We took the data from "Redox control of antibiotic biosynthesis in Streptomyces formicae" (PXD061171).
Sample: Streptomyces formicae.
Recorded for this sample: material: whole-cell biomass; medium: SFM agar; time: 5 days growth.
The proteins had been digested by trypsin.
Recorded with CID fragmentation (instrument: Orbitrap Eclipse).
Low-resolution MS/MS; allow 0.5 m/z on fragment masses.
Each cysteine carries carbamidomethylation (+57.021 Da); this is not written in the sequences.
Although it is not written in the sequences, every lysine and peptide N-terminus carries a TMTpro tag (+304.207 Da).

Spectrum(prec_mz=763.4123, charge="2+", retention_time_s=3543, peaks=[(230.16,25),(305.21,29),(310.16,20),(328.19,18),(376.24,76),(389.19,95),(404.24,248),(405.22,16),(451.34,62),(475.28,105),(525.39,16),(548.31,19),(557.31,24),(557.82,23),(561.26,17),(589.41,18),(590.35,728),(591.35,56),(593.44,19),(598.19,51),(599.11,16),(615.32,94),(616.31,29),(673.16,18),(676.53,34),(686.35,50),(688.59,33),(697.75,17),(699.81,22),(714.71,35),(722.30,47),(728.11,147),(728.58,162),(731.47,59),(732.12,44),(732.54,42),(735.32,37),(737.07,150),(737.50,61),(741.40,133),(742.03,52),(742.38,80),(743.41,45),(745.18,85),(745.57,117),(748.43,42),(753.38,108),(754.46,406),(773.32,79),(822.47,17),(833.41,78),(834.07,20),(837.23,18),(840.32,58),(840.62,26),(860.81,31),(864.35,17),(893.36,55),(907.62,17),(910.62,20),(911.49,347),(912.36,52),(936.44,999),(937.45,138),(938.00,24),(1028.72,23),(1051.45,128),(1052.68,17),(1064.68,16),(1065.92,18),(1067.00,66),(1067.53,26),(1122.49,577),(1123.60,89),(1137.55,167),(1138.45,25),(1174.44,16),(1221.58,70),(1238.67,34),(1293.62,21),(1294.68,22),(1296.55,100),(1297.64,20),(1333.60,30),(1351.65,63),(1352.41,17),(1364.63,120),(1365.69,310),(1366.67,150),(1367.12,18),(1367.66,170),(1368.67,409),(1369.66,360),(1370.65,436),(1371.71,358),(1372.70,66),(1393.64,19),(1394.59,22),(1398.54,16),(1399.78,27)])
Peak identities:
389.19,y3 +TLR
615.32,y5 +PE
686.35,y6 +A
773.32,y7 +S
936.44,y8 +Y
1051.45,y9 +D
1122.49,y10 +A
404.24,b1 +V
475.28,b2 +A
590.35,b3 +D
753.38,b4 +Y
840.32,b5 +S
911.49,b6 +A
1137.55,b8 +PE
1238.67,b9 +T
1351.65,b10 +L
598.19,y5-NH3
735.32,b4-H2O
893.36,b6-H2O
1333.60,b10-H2O
376.24,a1
754.46,parent-H2O^2+
405.22,b1 13C
591.35,b3 13C
599.11,y5-NH3 13C
616.31,y5 13C
912.36,b6 13C
937.45,y8 13C
1123.60,y10 13C
1138.45,b8 13C
Sequence: VADYSAPETLR
Estimated confidence: 0.99
Could also be: none
Mods: only the fixed ones
Elemental formula: C61[13C]7H109N15[15N]2O22
Error: -0.5 ppm
Explained intensity: 50%
Backbone bonds with an ion: 9 of 10
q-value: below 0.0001
Source protein: NADPH:quinone oxidoreductase 2 (KY5_4741c, A0A291QDH8)
Protein positions: 52-62
Residues whose order the peaks leave open: P7-E8